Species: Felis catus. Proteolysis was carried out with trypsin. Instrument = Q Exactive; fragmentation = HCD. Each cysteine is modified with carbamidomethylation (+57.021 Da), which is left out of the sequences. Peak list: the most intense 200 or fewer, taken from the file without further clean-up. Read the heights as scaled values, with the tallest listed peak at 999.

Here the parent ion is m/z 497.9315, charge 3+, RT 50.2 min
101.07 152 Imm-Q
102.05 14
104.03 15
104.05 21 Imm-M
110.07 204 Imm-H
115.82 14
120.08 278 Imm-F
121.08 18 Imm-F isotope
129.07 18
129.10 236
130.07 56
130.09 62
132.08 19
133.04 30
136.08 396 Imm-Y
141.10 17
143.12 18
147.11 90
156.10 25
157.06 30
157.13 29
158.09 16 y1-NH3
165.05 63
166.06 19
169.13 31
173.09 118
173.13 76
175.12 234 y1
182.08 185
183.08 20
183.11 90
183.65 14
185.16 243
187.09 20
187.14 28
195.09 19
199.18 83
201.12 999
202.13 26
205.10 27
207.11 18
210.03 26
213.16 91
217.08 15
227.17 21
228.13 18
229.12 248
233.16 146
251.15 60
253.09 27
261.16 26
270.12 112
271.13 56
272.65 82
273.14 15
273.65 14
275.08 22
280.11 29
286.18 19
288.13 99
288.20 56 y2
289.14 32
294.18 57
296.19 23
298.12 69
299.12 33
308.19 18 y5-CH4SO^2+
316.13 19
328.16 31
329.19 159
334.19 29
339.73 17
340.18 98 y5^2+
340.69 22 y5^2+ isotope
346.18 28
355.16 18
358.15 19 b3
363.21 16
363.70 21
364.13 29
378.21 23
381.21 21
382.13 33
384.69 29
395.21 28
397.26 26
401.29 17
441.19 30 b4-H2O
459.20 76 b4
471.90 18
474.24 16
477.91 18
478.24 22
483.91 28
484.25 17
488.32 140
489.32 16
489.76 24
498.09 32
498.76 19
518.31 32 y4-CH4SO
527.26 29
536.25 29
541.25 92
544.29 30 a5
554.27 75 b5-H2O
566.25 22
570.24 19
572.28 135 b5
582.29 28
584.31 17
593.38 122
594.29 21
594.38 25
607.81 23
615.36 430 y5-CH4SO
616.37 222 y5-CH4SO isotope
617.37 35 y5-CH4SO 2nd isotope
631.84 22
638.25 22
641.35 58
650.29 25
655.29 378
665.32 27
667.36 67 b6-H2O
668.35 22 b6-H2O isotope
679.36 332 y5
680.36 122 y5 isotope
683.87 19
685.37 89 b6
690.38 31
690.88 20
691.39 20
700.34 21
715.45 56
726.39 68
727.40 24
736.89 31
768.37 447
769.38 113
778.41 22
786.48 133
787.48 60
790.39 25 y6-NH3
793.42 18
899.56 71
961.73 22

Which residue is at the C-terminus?
Arginine, written R.

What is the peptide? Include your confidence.
YGHTLIQPFM[+15.9949]IR (prob. 99%)

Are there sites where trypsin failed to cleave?
None.

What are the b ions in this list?
b3, b4, b5 and b6.

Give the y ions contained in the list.
y1, y2 and y5.